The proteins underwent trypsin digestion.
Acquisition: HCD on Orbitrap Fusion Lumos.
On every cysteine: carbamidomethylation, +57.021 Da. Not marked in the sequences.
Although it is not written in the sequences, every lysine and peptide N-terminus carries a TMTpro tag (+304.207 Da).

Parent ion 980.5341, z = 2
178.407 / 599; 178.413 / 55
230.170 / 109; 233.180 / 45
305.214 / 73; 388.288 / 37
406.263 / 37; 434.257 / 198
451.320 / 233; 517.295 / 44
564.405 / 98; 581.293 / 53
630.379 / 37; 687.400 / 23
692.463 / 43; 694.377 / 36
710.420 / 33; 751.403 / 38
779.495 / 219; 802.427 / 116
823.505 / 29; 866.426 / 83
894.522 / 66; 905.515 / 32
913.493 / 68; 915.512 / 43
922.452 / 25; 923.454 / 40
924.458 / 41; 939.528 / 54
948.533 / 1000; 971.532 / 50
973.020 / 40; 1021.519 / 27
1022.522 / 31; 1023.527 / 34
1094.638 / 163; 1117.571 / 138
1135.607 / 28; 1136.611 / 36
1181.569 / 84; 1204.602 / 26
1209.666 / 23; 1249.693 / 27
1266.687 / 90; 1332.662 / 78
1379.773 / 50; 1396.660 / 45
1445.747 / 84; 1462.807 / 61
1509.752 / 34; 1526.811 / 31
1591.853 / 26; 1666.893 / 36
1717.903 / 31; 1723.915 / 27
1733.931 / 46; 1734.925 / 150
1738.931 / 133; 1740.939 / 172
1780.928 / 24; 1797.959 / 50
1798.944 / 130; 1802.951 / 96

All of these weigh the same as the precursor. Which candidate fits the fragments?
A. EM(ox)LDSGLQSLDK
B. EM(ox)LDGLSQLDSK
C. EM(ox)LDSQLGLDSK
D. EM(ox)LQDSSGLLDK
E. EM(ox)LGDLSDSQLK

Best fit: E

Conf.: 99%
Interpreted peaks:
ion	m/z
y(1)	451.320
y(2)	564.405
y(3)	692.463
y(4)	779.495
y(5)	894.522
y(7)	1094.638
y(8)	1209.666
y(9)	1266.687
y(10)	1379.773
y(11)	1526.811
b(1)	434.257
b(2)	581.293
b(3)	694.377
b(4)	751.403
b(5)	866.426
b(8)	1181.569
b(10)	1396.660
b(11)	1509.752
y(11)-CH4SO	1462.807
b(2)-CH4SO	517.295
b(3)-CH4SO	630.379
b(4)-CH4SO	687.400
b(5)-CH4SO	802.427
b(6)-CH4SO	915.512
b(8)-CH4SO	1117.571
b(9)-CH4SO	1204.602
b(10)-CH4SO	1332.662
b(11)-CH4SO	1445.747
a(1)	406.263
prec-CH4SO 2+	948.533
prec-H2O 2+	971.532
intact tag	305.214